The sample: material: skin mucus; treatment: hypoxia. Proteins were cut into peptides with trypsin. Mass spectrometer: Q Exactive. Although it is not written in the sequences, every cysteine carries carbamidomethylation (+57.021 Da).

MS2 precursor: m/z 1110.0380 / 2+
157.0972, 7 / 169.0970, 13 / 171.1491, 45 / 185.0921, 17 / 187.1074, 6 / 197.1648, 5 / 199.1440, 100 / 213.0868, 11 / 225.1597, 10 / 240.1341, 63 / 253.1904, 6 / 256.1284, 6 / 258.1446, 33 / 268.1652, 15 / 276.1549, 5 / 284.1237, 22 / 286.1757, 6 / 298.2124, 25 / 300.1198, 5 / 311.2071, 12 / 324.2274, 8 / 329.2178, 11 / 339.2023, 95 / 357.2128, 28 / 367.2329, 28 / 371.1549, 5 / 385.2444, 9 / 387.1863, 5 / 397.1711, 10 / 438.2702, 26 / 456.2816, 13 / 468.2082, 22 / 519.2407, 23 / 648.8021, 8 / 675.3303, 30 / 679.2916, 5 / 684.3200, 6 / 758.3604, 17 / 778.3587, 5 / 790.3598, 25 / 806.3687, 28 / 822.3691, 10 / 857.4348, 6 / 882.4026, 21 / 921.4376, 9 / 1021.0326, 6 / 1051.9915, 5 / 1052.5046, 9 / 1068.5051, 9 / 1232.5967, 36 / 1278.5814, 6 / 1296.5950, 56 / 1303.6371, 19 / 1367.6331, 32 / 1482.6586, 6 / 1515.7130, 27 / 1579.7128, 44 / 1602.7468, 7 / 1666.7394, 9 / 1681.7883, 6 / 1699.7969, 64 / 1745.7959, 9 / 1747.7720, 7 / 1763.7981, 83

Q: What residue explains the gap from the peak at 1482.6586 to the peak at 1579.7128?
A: The distance between the peaks is 97.0542, which fits the residue mass of proline (P), 97.0528.

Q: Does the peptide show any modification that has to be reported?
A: Yes. Reportable: oxidation on M15.

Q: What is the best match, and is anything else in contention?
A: {"VVVSAPSPDAPMFVM[Oxidation]GVNEEK": "fairly confident", "VVVSAPSPDAPM[Oxidation]FVMGVNEEK": "doubtful"}

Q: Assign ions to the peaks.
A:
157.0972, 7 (internal GV) / 169.0970, 13 (internal AP) / 171.1491, 45 (a2) / 185.0921, 17 (internal PS) / 187.1074, 6 (internal VS) / 197.1648, 5 (none) / 199.1440, 100 (b2) / 213.0868, 11 (internal PD) / 225.1597, 10 (none) / 240.1341, 63 (none) / 253.1904, 6 (none) / 256.1284, 6 (internal SAP) / 258.1446, 33 (y2-H2O) / 268.1652, 15 (internal VVS-H2O) / 276.1549, 5 (y2) / 284.1237, 22 (internal PDA) / 286.1757, 6 (internal VVS) / 298.2124, 25 (b3) / 300.1198, 5 (internal SPD) / 311.2071, 12 (none) / 324.2274, 8 (none) / 329.2178, 11 (none) / 339.2023, 95 (none) / 357.2128, 28 (internal VVSA) / 367.2329, 28 (b4-H2O) / 371.1549, 5 (internal SPDA) / 385.2444, 9 (b4) / 387.1863, 5 (y3-H2O) / 397.1711, 10 (internal PSPD) / 438.2702, 26 (b5-H2O) / 456.2816, 13 (b5) / 468.2082, 22 (internal PSPDA) / 519.2407, 23 (y4) / 648.8021, 8 (y11²⁺) / 675.3303, 30 (y6) / 679.2916, 5 (internal PMFVM[Oxidation]G) / 684.3200, 6 (y12²⁺) / 758.3604, 17 (y14-CH4SO²⁺) / 778.3587, 5 (none) / 790.3598, 25 (y14²⁺) / 806.3687, 28 (none) / 822.3691, 10 (y7) / 857.4348, 6 (y8-CH4SO) / 882.4026, 21 (y16²⁺) / 921.4376, 9 (y8) / 1021.0326, 6 (none) / 1051.9915, 5 (y20-NH3²⁺) / 1052.5046, 9 (none) / 1068.5051, 9 (y9) / 1232.5967, 36 (y11-CH4SO) / 1278.5814, 6 (y11-H2O) / 1296.5950, 56 (y11) / 1303.6371, 19 (y12-CH4SO) / 1367.6331, 32 (y12) / 1482.6586, 6 (y13) / 1515.7130, 27 (y14-CH4SO) / 1579.7128, 44 (y14) / 1602.7468, 7 (y15-CH4SO) / 1666.7394, 9 (y15) / 1681.7883, 6 (none) / 1699.7969, 64 (y16-CH4SO) / 1745.7959, 9 (y16-H2O) / 1747.7720, 7 (none) / 1763.7981, 83 (y16)

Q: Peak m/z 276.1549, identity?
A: m/z 276.1549, ion y2, the last 2 residues (EK), charge 1+.

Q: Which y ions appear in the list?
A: y2, y4, y6, y7, y8, y9, y11, y12, y13, y14, y15 and y16.

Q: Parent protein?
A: Glyceraldehyde-3-phosphate dehydrogenase (GAPDHS, A0A671WFH9), residues 118 to 138.